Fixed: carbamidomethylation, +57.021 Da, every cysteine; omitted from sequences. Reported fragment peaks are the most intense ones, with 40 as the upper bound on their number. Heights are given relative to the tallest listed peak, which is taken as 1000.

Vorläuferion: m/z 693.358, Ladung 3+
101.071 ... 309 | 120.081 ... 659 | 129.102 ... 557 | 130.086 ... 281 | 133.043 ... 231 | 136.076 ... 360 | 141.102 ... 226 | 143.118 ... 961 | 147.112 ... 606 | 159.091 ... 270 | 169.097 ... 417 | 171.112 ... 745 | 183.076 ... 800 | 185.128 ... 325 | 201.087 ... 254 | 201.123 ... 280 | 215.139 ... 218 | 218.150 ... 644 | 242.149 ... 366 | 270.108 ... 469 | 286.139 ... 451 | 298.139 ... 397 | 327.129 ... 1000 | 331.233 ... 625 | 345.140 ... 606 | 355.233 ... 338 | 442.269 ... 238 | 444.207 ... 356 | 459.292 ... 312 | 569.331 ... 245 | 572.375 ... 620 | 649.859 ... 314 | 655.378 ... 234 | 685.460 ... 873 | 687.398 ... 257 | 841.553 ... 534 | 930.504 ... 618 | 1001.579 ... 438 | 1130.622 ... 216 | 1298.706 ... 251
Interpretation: [Acetyl]-SASGVLSFTQQGWEQVLAK (prob. 90%)
Mods: acetylation on the N-terminus
Formula: C93H144N24O30
Bond coverage: 8 of 18
Protein's organism: Homo sapiens
Precursor neutral mass: 2077.052 Da
Residues the ladder does not order: S1-A2, S3-G4, L6-Q11, G12-W13, E14-V16
Annotated peaks: 327.129 [b4-H2O+] | 183.076 [b2-H2O+] | 120.081 [imm(F)] | 218.150 [y2+] | 331.233 [y3+] | 930.504 [y8+] | 147.112 [y1+] | 345.140 [b4+] | 129.102 [y1-H2O+] | 270.108 [b3-H2O+] | 444.207 [b5+] | 185.128 [int(LA)] | 101.071 [imm(Q)] | 130.086 [y1-NH3+] | 201.123 [y2-NH3+] | 159.091 [imm(W)] | 687.398 [y6+] | 201.087 [b2+]

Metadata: This sample is of Homo sapiens origin. Sample conditions: material: breast tumour tissue (FFPE) spiked with super-SILAC mix. Proteins were proteolysed with trypsin. The technique used to fragment the peptides was HCD.